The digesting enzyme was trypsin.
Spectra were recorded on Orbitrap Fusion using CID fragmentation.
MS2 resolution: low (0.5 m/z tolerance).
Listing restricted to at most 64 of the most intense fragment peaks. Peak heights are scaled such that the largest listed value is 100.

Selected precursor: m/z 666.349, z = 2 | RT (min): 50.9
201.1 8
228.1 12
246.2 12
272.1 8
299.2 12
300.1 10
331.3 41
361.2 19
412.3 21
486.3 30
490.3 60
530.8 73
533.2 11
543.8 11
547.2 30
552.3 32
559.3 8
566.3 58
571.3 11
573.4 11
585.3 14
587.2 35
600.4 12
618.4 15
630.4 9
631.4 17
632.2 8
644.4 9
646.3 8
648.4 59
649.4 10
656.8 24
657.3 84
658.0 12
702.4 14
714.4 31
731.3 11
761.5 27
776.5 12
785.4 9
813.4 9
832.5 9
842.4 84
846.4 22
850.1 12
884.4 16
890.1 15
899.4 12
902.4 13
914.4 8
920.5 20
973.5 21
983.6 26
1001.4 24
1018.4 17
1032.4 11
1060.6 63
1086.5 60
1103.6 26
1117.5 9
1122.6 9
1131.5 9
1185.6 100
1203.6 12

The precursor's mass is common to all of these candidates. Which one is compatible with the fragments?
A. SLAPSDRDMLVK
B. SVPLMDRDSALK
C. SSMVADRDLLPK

Answer: A
Counting the matched b and y ions gives 15 for A, 6 for B and 2 for C.

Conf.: almost certain
Identified fragments:
201.1,b2
246.2,y2
272.1,b3
490.3,y4
530.8,y9(2+)
566.3,y10(2+)
571.3,b6
657.3,p-18(2+)
761.5,y6
842.4,b8
973.5,b9
1060.6,y9
1086.5,b10
1131.5,y10
1185.6,b11